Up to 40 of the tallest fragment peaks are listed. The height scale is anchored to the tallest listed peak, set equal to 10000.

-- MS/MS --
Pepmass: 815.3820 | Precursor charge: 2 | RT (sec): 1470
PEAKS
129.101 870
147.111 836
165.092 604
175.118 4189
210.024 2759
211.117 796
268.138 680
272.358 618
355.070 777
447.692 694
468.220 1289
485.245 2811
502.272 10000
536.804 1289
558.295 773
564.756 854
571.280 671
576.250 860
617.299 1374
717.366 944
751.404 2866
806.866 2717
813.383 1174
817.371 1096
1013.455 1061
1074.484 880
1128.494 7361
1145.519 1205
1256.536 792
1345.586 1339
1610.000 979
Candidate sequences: {"(cam)-ARAEAQEAEDQQAR": "70%"}
Neutral mass: 1628.749 Da
Identified fragments: 175.118 [y1]; 268.138 [b2-NH3]; 468.220 [b4-NH3]; 485.245 [b4]; 502.272 [y4]; 564.756 [b10++]; 617.299 [y5]; 806.866 [prec-NH3++]; 813.383 [b7]; 817.371 [y7]; 1013.455 [b9]; 1074.484 [y9]; 1128.494 [b10]; 1145.519 [y10]; 1256.536 [b11]; 1345.586 [y12]

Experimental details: This one is from Mus musculus. Sample details: genotype: wild type. Enzyme used for proteolysis: trypsin. Acquisition: HCD on Q Exactive Plus.